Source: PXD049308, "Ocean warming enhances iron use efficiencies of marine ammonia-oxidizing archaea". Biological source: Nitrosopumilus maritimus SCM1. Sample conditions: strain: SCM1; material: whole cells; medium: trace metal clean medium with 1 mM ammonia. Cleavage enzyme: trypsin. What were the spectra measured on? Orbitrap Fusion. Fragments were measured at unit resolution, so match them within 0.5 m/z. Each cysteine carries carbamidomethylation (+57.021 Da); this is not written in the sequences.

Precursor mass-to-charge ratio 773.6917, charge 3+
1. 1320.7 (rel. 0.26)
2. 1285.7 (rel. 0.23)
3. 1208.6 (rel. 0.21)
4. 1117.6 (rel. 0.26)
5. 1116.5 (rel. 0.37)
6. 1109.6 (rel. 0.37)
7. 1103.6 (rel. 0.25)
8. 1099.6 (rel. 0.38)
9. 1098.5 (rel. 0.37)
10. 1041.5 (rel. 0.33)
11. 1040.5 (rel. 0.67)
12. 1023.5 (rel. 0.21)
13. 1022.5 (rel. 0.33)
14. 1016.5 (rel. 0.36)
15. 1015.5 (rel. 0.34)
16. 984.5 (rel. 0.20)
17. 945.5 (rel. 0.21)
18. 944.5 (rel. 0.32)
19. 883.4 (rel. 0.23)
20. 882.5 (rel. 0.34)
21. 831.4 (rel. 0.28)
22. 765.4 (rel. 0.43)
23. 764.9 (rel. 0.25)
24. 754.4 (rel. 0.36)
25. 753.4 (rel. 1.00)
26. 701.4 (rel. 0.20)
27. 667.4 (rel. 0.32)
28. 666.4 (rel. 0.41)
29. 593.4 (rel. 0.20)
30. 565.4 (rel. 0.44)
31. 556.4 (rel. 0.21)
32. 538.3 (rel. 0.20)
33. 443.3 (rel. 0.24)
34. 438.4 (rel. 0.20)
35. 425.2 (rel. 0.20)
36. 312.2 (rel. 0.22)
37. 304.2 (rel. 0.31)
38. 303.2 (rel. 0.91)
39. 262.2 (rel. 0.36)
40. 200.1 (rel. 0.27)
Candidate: NSLYSHEIATYGTESTFDQR 99%
Molecular formula: C100H147N27O37 | Share of listed intensity explained: 56% | From protein: Argininosuccinate synthase (argG, A9A1K3) | Species: Nitrosopumilus maritimus
Peak annotations: y6 at 753.4; y2 at 303.2; y9 at 1040.5; y4 or b5 at 565.4; y5 at 666.4; b10 at 1116.5; b10-H2O at 1098.5; y6 13C at 754.4; b9 at 1015.5; y7 at 882.5; y9 13C at 1041.5; y9-H2O at 1022.5; b8 at 944.5; b7 at 831.4; b10 13C at 1117.6; y7 13C at 883.4; b8 13C at 945.5; y10-H2O^2 at 593.4